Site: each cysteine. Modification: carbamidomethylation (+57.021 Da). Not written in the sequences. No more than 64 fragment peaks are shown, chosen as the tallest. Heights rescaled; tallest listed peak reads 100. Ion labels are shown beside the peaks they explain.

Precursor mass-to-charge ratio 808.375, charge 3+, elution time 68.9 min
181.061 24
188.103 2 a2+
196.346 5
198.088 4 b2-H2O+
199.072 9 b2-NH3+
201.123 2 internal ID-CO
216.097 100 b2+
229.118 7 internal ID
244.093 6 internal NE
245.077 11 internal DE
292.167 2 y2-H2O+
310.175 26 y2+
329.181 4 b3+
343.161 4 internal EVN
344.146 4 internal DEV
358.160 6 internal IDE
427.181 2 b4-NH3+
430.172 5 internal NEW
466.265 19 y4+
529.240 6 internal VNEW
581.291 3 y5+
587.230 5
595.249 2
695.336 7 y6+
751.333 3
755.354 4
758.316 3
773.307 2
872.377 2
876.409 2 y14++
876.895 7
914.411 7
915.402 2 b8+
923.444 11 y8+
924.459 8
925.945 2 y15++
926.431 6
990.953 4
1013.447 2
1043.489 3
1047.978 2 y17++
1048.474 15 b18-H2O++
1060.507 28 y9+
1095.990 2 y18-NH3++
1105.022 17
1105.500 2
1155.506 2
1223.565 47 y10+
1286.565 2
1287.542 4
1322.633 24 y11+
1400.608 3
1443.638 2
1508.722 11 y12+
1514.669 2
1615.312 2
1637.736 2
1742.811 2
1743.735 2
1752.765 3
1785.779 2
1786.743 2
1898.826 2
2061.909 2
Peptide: SQIDEVNEWVYHDINN(deam)GVYK
Assignment confidence: very high, 99%
Chemical formula: C108H155N27O37
Monoisotopic mass: 2422.1077 Da
Matched intensity: 73%
From protein: Glutathione S-transferase omega-like 2 (SMACR_01776, A0A8S9A670)
Protein's organism: Sordaria macrospora
Observed mass: 2422.103 Da

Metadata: Organism of origin: Sordaria macrospora. The sample: strain: R19027 (wild type); genotype: wild type; genome: PRJNA391581; material: mycelium; time: 7 days; medium: BMM liquid medium; method: trypsin digestion, pH 8. Cleavage enzyme: trypsin.